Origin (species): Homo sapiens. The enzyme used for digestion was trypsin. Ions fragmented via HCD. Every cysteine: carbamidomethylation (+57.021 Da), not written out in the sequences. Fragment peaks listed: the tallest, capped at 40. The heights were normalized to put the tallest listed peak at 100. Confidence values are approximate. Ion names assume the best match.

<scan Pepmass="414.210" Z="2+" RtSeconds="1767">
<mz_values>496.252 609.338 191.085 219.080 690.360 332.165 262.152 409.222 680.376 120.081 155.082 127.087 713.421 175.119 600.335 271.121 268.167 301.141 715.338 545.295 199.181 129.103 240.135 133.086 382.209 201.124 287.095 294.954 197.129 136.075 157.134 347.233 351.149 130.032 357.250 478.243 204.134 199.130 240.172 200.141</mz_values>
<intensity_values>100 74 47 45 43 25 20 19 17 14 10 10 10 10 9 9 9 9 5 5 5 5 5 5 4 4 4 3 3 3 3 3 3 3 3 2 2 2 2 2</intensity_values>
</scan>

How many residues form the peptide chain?
Residue count: 7.

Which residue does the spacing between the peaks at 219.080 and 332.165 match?
A gap of 113.085 fits leucine or isoleucine (L/I), residue mass 113.084.

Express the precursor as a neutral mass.
Multiplying (m/z − 1.00728) by 2 gives a neutral mass of 826.405 Da.

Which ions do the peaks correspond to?
mz,ion
175.119,y1+ +R
262.152,y2+ +S
409.222,y3+ +F
496.252,y4+ +S
609.338,y5+ +L
680.376,y6+ +A
219.080,b2+ +M(ox)A
332.165,b3+ +L
478.243,y4-H2O+
155.082,b2-CH4SO+
268.167,b3-CH4SO+
191.085,a2+
382.209,precursor-CH4SO++
201.124,LS internal
120.081,F immonium

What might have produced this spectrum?
M(ox)ALSFSR
ID confidence: 0.99
Could also be: -

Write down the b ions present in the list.
b2 and b3.

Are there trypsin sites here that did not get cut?
Zero missed sites.